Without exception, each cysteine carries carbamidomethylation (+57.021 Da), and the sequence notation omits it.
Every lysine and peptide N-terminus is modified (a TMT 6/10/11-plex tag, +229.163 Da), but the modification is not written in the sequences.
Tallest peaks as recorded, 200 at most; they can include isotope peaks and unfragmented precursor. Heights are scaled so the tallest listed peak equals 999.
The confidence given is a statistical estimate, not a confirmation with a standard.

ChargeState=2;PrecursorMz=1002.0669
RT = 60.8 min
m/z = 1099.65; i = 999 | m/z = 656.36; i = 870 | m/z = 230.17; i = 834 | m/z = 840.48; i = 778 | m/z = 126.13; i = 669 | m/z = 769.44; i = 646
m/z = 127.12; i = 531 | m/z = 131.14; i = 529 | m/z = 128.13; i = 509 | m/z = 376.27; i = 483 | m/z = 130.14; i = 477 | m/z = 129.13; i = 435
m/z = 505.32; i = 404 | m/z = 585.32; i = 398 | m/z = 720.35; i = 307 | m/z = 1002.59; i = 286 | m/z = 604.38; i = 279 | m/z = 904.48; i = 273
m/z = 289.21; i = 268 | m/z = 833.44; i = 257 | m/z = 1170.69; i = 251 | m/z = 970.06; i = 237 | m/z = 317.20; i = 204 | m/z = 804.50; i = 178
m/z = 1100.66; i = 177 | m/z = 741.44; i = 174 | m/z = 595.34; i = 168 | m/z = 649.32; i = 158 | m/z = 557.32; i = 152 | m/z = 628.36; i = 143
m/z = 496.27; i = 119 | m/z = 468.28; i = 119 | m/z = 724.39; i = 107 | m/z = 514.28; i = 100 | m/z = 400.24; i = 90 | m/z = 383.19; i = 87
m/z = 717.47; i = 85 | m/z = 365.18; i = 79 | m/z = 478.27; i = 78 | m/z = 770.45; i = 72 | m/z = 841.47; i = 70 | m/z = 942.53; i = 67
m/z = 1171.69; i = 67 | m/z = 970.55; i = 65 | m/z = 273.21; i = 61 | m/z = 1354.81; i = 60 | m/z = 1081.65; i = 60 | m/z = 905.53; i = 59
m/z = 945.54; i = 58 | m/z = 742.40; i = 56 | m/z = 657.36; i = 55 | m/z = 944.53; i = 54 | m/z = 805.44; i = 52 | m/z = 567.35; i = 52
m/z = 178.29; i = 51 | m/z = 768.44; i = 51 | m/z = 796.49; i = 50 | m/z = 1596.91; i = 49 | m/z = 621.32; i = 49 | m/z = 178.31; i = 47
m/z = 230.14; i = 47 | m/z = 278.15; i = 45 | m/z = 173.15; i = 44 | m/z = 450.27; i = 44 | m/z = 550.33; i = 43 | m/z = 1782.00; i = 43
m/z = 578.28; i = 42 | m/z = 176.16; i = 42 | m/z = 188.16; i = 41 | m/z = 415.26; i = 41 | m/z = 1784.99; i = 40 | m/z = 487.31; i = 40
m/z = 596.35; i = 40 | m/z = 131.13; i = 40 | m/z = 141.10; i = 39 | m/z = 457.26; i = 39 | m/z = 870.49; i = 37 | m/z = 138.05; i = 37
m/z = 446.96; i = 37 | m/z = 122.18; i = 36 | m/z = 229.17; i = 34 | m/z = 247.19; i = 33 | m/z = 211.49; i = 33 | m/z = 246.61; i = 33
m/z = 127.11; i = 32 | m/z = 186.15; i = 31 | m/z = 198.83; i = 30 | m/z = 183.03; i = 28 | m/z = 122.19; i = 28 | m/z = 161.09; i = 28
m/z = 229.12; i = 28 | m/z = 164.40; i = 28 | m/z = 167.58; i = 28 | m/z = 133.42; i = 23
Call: SM[Oxidation]GGAAIAPPTSLVEK (confident, 99%)
Molecular formula: C82[13C]8H153N19[15N]2O27S; Calculated monoisotopic mass: 2002.1175 Da; Matched intensity: 81%; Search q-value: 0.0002; Measured neutral mass: 2002.119 Da; Order not shown by the fragments: M2-G4, P9-T11
Peak identities: reporter at 126.13, reporter at 127.12, reporter at 128.13, reporter at 129.13, reporter at 130.14, reporter at 131.14, whole tag at 230.17, a1 at 289.21, b1 at 317.20, y1 at 376.27, PPTS internal at 383.19, b2-CH4SO at 400.24, b3-CH4SO at 457.26, y2-H2O at 487.31, PPTSL internal at 496.27, y2 at 505.32, b4-CH4SO at 514.28, y8 2+ at 550.33, b4 at 578.28, b5-CH4SO at 585.32, PPTSLV internal at 595.34, PPTSLV internal M+1 at 596.35, y3 at 604.38, a5 at 621.32, b5 at 649.32, b6-CH4SO at 656.36, b6-CH4SO M+1 at 657.36, y4 at 717.47, b6 at 720.35, b7-CH4SO at 769.44, b7-CH4SO M+1 at 770.45, y5 at 804.50, a7 at 805.44, b7 at 833.44, b8-CH4SO at 840.48, b8-CH4SO M+1 at 841.47, b8 at 904.48, precursor-CH4SO 2+ at 970.06, y8-H2O at 1081.65, y8 at 1099.65, y8 M+1 at 1100.66, y9 at 1170.69, y9 M+1 at 1171.69, y11 at 1354.81

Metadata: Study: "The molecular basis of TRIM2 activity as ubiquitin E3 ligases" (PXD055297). Organisms in this study: Homo sapiens and Mus musculus. Conditions of this sample: method: TMT isobaric labelling, high pH reversed-phase fractionation, nanoLC-MS/MS DDA; fraction: fraction 3. Digestion was done with trypsin. Tandem mass spectra were obtained by HCD.